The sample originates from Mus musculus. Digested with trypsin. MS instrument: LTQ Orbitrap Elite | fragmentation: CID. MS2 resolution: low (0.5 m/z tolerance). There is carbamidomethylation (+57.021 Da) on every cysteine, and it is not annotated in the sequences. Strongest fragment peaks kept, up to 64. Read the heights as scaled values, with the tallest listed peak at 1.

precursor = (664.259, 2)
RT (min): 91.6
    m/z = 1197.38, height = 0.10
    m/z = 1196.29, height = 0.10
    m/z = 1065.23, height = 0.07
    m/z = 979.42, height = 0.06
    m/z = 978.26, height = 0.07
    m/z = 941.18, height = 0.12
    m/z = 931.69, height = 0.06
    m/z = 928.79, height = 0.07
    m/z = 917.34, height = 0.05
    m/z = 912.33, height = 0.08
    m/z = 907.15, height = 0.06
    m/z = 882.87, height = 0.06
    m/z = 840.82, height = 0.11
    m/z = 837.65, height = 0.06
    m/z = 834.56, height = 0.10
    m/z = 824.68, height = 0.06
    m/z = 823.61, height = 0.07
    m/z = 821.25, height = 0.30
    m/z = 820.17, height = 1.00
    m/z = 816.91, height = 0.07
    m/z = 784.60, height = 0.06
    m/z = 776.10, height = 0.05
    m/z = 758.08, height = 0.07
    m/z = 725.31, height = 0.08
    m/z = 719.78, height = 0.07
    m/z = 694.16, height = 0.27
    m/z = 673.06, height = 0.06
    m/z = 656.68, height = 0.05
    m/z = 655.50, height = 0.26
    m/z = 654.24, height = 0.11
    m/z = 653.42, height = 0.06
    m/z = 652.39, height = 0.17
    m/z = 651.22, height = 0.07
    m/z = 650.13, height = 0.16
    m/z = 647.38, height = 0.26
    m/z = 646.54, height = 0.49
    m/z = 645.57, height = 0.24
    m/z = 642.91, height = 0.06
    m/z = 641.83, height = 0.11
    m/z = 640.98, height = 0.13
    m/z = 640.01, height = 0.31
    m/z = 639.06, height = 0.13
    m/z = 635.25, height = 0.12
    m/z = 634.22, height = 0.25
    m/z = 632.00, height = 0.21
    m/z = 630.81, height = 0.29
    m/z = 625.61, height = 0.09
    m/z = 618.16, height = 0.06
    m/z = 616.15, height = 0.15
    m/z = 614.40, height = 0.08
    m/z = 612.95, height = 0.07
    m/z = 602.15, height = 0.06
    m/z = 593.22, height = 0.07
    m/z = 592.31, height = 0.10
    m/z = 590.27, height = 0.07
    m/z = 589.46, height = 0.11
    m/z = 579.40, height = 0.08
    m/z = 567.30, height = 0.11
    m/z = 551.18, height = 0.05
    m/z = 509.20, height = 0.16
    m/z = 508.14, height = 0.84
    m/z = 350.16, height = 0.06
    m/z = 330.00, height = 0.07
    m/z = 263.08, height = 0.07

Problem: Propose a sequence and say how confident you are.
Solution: Y(ph)FENWSASMI, 0.98

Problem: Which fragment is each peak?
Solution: 263.08 [y2]; 350.16 [y3]; 508.14 [y5]; 694.16 [y6]; 634.22 [b4]; 820.17 [b5]; 907.15 [b6]; 978.26 [b7]; 1065.23 [b8]; 1196.29 [b9]; 616.15 [b4-18]; 655.50 [p-18(2+)]; 509.20 [y5 13C]; 635.25 [b4 13C]; 821.25 [b5 13C]

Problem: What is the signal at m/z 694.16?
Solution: m/z 694.16 is assigned as y6, that is, the last 6 residues (WSASMI), charge 1+.

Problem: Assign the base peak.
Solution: m/z 820.17, ion b5, the first 5 residues (YFENW), charge 1+.

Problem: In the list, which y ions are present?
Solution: y2, y3, y5 and y6.

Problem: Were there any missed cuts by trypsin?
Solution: Missed cleavages: none.